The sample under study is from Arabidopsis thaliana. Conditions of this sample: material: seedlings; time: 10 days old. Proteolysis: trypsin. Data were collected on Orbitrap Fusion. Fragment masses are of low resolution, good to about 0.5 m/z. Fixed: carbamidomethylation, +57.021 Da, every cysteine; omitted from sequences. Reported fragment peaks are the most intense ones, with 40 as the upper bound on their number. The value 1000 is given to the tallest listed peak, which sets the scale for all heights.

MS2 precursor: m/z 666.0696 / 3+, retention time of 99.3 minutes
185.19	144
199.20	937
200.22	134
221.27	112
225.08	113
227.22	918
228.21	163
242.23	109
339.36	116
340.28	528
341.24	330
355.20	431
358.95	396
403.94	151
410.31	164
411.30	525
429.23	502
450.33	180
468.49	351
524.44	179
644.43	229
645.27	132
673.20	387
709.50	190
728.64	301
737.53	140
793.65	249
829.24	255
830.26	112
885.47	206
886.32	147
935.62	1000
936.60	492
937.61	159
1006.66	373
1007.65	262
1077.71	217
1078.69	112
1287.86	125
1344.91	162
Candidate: [+26.0157]-SLLALQGPLAAPVLQHLTK
Confidence in the match: 90%
Modified residues: an acetaldehyde adduct on the N-terminus; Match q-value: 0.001; Stretches of unproven order: S1-L2, P12-K19
Identified fragments:
* 935.62 = y8
* 468.49 = y8 2+
* 1006.66 = y9
* 1077.71 = y10
* 1287.86 = y12
* 644.43 = y12 2+
* 1344.91 = y13
* 673.20 = y13 2+
* 793.65 = y15 2+
* 829.24 = y16 2+
* 885.47 = y17 2+
* 227.22 = b2
* 340.28 = b3
* 411.30 = b4
* 524.44 = b5
* 709.50 = b7
* 403.94 = b8 2+
* 199.20 = a2
* 936.60 = y8 isotope
* 1007.65 = y9 isotope
* 1078.69 = y10 isotope